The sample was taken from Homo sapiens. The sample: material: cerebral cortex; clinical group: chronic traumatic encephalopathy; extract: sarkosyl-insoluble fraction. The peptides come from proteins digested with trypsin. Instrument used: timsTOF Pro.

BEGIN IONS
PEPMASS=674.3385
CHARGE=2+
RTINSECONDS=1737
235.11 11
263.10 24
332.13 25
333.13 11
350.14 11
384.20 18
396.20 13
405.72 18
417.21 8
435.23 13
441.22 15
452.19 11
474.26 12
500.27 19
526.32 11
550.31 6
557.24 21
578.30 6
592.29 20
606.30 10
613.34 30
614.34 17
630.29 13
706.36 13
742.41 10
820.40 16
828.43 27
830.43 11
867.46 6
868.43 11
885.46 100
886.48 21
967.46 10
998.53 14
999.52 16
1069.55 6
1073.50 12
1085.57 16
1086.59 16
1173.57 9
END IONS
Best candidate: FDSLGSQSLHTR [99%]
Calculated mass: 1346.6579 Da
Mass error: +3.4 ppm
Bonds covered: 7 of 11
Protein: Rho guanine nucleotide exchange factor 7 (ARHGEF7, Q14155)
Residues: 154-165
Protein's organism: Homo sapiens
Precursor neutral mass: 1346.662 Da
Stretches of unproven order: F1-D2, S6-Q7, L9-T11
Fragment assignments: {"a2": 235.11, "b2": 263.10, "y3-NH3": 396.20, "y7-H2O²⁺": 405.72, "y4": 526.32, "y11-NH3²⁺": 592.29, "y5": 613.34, "y7": 828.43, "y8-H2O": 867.46, "y8-NH3": 868.43, "y8": 885.46, "y9": 998.53, "y10": 1085.57, "b11": 1173.57}